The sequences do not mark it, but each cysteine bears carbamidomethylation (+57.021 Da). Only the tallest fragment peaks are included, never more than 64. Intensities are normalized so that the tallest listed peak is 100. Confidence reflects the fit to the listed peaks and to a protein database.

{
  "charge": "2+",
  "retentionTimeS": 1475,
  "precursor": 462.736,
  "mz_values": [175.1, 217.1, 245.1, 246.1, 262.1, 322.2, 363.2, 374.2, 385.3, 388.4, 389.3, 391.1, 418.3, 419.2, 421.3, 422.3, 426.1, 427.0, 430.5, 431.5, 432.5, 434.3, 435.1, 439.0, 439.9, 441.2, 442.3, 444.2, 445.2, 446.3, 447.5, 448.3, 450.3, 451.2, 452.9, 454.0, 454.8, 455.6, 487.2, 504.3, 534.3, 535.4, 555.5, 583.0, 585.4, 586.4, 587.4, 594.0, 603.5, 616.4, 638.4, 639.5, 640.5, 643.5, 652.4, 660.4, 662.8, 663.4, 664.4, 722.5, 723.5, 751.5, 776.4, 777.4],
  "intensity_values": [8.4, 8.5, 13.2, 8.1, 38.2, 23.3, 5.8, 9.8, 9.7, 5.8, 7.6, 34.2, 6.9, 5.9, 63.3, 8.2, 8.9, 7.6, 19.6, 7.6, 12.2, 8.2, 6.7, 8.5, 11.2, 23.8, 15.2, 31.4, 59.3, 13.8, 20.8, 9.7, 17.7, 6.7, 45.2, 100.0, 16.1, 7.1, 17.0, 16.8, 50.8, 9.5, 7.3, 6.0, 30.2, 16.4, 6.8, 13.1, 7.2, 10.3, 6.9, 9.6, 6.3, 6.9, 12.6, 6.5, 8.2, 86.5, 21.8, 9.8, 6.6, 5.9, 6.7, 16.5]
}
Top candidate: FNELVM(+15.99)R (0.99)
Formula: C40H65N11O12S
Calculated monoisotopic mass: 923.4535 Da
Explained intensity: 50%
Bonds covered: 6 of 6
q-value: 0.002
From protein: NAD-specific glutamate dehydrogenase (gdh, O53203)
Assignments:
175.1: y(1)
245.1: b(2)-NH3
262.1: b(2)
322.2: y(2)
363.2: a(3)
374.2: b(3)-NH3
389.3: y(6)^2+
391.1: b(3)
421.3: y(3)
422.3: y(3) isotope
454.0: p-H2O^2+
487.2: b(4)-NH3
504.3: b(4)
534.3: y(4)
535.4: y(4) isotope
585.4: b(5)-H2O
663.4: y(5)
664.4: y(5) isotope
777.4: y(6)

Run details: This sample is of Mycobacterium tuberculosis variant bovis BCG origin. The proteomes of membrane vesicles (extracellular vesicles) from Mycobacterium bovis BCG were compared between two culture conditions: static culture in Sauton's medium, used for vaccine production, and planktonic culture in Mueller-Hinton II broth. Two samples came from each condition. The sample: strain: BCG; material: membrane vesicles; extract: SDS-PAGE in-gel tryptic digest. The peptides result from digestion with trypsin. Note that the instrument was LTQ Orbitrap Velos Pro. Fragment tolerance: 0.5 m/z.